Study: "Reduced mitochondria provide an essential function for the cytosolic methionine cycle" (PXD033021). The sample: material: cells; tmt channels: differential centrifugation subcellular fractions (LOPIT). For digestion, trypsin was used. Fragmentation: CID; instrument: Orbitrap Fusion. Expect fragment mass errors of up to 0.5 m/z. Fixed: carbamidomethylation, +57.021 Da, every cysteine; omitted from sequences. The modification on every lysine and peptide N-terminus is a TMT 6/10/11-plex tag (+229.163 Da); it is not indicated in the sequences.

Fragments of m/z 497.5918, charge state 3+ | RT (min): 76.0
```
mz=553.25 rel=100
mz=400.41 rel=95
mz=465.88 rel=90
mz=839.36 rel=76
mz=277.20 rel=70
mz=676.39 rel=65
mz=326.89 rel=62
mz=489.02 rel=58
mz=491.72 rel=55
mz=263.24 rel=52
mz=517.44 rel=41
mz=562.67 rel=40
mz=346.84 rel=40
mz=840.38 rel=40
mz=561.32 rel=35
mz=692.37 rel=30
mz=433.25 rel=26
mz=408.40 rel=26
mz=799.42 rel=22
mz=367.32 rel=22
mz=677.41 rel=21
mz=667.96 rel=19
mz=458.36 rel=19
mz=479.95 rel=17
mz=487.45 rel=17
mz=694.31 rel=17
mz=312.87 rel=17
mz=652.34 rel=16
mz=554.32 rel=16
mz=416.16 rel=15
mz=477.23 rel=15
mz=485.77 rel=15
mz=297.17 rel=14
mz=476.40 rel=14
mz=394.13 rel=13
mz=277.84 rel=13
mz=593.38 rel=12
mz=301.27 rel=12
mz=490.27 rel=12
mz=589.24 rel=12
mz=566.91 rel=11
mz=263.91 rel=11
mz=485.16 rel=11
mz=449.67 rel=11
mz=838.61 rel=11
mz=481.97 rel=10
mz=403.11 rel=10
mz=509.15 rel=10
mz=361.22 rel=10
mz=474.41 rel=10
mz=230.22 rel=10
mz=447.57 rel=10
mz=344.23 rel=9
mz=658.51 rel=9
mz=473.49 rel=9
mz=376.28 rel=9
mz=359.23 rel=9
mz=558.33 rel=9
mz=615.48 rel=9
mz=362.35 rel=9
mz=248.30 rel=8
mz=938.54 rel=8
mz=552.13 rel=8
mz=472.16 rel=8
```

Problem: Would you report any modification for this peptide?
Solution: No, nothing to report.

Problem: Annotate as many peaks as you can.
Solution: 277.20 is b3++, 326.89 is b4++, 359.23 is b1+, 361.22 is y2+, 408.40 is b5++, 416.16 is b2+, 465.88 is b6++, 474.41 is y3+, 491.72 is precursor-H2O+++, 509.15 is b7++, 553.25 is b3+, 554.32 is b3+ M+1, 561.32 is y4+, 566.91 is y9++, 652.34 is b4+, 676.39 is y5+, 677.41 is y5+ M+1, 839.36 is y6+, 840.38 is y6+ M+1, 938.54 is y7+

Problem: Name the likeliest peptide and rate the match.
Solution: EGHVYDSIWR
Confidence in the match: 99%

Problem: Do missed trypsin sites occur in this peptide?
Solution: Count: 0.

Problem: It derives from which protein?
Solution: DNA replication licensing factor MCM5 (PAPYR_8296, A0ABQ8UGL9), residues 107 to 116.

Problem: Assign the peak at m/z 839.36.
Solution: The annotation at m/z 839.36 is y6+, which stands for the last 6 residues (YDSIWR), charge 1+.

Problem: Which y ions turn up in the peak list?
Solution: y2, y3, y4, y5, y6, y7 and y9.